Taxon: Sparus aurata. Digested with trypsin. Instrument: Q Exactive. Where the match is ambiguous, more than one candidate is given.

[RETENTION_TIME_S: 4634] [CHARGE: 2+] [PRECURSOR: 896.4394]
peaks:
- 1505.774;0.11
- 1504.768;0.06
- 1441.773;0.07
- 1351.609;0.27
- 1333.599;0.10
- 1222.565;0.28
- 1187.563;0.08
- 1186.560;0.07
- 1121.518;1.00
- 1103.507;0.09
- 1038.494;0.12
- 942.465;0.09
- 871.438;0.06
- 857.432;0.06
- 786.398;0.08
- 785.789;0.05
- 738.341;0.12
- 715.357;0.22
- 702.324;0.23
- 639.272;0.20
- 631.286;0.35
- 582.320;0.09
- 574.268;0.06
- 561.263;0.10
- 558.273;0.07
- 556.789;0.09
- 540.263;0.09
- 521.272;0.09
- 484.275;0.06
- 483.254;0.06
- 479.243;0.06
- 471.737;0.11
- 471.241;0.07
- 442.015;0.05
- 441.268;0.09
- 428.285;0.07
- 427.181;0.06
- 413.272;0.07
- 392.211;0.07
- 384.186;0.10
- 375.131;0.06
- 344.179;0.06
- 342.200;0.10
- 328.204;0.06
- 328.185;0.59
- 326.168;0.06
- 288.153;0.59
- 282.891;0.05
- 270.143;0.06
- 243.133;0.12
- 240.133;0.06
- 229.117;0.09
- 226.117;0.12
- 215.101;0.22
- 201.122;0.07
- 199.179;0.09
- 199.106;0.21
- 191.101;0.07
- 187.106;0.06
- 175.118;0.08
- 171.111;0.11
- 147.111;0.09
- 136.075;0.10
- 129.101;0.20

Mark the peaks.
- 147.111: y1 +K
- 392.211: y4 +SAS
- 479.243: y5 +S
- 639.272: y6 +C[+57.0215]
- 738.341: y7 +V
- 1121.518: y11
- 561.263: y11++
- 1222.565: y12 +T
- 1351.609: y13 +E
- 215.101: b2 +VD
- 328.185: b3 +L
- 441.268: b4 +I
- 129.101: y1-H2O
- 288.153: y3-NH3
- 1103.507: y11-H2O
- 1333.599: y13-H2O
- 187.106: a2
- 413.272: a4
- 171.111: int(AV)
- 199.106: int(TP)
- 201.122: int(DL-CO)
- 226.117: int(PQ)
- 229.117: int(DL)
- 243.133: int(IE)
- 326.168: int(IET-H2O)
- 342.200: int(DLI)
- 344.179: int(IET)
- 384.186: int(PQSA)
- 471.241: int(DLIE)
- 483.254: int(PQSAV)

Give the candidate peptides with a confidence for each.
VDLIETPQSAVC[+57.0215]SSASK, near certain, 99%

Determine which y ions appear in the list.
y1, y4, y5, y6, y7, y11, y12 and y13.